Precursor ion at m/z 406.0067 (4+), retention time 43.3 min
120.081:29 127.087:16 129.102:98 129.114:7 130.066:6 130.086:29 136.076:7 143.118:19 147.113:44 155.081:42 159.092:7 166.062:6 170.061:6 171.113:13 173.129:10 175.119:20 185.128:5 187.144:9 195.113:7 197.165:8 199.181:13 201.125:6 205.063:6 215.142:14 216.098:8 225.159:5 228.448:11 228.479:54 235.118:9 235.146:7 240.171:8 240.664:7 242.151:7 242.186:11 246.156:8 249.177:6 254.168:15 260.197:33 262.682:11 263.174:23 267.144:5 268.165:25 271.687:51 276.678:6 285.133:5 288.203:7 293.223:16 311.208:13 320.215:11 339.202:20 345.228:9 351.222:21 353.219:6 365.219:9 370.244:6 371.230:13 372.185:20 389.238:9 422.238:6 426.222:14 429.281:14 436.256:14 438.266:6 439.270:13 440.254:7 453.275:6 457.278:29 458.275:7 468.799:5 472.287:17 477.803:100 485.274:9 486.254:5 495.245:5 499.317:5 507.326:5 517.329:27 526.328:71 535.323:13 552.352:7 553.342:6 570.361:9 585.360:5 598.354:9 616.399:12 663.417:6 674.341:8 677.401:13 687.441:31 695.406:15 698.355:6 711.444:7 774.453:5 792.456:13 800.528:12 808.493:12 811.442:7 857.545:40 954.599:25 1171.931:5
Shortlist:
#1 LKQSLPPGLAVKELK (0.99)
Modified residues: none
Molecular formula: C75H133N19O20
Calculated monoisotopic mass: 1619.9974 Da
Precursor mass error: +0.2 ppm
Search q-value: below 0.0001
Organism: Homo sapiens
Residues whose order the peaks leave open: L1-K2
Ions assigned: {"129.102": "y1-H2O", "130.086": "y1-NH3", "147.113": "y1", "225.159": "b2-NH3", "242.151": "int(GLA)", "242.186": "b2", "260.197": "y2", "268.165": "int(PGL)", "276.678": "b5-H2O(2+)", "339.202": "int(PGLA)", "351.222": "y10(3+)", "353.219": "b3-NH3", "365.219": "int(LPPG)", "370.244": "b3", "371.230": "y3-H2O", "389.238": "y3", "429.281": "y8(2+)", "436.256": "int(PPGLA)", "439.270": "b4-H2O", "440.254": "b4-NH3", "457.278": "b4", "468.799": "y9-H2O(2+)", "477.803": "y9(2+)", "499.317": "y4-H2O", "517.329": "y4", "526.328": "y10(2+)", "535.323": "int(PPGLAV)", "552.352": "b5-H2O", "570.361": "b5", "616.399": "y5", "687.441": "y6", "800.528": "y7", "857.545": "y8", "954.599": "y9"}

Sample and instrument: This sample is of Homo sapiens origin. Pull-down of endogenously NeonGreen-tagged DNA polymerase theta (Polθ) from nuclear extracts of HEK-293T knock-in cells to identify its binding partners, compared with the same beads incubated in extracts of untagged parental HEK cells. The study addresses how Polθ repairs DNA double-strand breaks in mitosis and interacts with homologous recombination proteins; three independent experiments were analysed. Conditions of this sample: strain: HEK-293T; material: nuclear extract; extract: mNeonGreen-Trap immunoprecipitation. The sample was digested using trypsin. Run on Orbitrap Exploris 480, fragmented with HCD.